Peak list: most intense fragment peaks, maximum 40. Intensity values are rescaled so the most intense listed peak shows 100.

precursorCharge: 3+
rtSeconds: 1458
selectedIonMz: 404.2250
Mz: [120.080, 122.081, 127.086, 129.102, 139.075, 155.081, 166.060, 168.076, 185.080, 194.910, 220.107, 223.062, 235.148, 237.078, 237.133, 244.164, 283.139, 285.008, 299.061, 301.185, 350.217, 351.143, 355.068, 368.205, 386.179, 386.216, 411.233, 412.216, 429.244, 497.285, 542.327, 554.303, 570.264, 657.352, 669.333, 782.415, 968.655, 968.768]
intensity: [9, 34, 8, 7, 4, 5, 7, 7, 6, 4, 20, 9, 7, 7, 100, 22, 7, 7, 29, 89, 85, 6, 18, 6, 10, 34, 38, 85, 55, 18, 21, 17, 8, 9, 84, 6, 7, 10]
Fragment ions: y2 +PK 244.164, y3 +G 301.185, y4 +Q 429.244, y5 +I 542.327, y6 +D 657.352, b2 +VH 237.133, b3 +I 350.217, b4 +F 497.285, b5 +G 554.303, b6 +D 669.333, b7 +I 782.415, y1-H2O 129.102, y4-H2O 411.233, y4-NH3 412.216, int GP-CO 127.086, int GP 155.081, int QGP 283.139, immonium F 120.080
Interpretation: VHIFGDIQGPK
Probability: 99%
Chemical formula: C56H87N15O15
Monoisotopic mass: 1209.6506 Da
Mass error: +2.1 ppm
Intensity explained: 74%
Cleavages seen: 8 of 10
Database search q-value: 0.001
Order taken from the database: V1-H2, P10-K11

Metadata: Sample origin: Spironucleus salmonicida. Conditions of this sample: extract: native anti-HA co-immunoprecipitation eluate. Enzyme: trypsin. Recorded on Orbitrap Fusion Lumos.